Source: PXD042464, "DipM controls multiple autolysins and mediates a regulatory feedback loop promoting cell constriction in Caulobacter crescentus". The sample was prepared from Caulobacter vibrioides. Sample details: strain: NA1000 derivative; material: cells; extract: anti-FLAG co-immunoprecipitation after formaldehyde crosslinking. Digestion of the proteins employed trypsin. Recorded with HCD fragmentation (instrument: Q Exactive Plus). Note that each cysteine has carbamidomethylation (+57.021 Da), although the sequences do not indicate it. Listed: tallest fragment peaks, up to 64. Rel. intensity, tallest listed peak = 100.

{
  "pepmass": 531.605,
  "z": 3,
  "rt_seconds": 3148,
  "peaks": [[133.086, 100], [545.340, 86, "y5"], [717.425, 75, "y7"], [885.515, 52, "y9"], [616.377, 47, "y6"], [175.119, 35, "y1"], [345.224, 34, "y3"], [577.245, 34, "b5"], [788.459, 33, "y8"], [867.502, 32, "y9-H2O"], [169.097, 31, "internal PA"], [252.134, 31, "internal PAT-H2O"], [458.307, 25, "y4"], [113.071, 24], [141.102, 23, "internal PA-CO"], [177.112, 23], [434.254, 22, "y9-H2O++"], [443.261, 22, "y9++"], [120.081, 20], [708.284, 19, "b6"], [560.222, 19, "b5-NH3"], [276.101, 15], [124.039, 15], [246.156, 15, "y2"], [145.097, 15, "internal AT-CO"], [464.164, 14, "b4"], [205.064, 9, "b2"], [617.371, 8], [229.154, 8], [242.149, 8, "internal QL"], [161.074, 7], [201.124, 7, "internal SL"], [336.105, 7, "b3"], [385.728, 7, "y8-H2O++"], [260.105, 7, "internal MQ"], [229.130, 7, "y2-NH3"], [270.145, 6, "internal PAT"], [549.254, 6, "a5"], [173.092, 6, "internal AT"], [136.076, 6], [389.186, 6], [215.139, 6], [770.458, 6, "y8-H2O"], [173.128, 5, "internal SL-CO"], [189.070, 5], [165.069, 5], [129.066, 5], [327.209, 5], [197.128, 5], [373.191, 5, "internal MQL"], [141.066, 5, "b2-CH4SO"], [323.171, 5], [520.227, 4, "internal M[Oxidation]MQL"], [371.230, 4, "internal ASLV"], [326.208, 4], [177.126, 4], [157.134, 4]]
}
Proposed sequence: GM[Oxidation]MQLMPATASLVAR, probability 0.50 or GMM[Oxidation]QLMPATASLVAR, probability 0.45
Localization is not certain.
Organism: Caulobacter vibrioides
Measured neutral mass: 1591.793 Da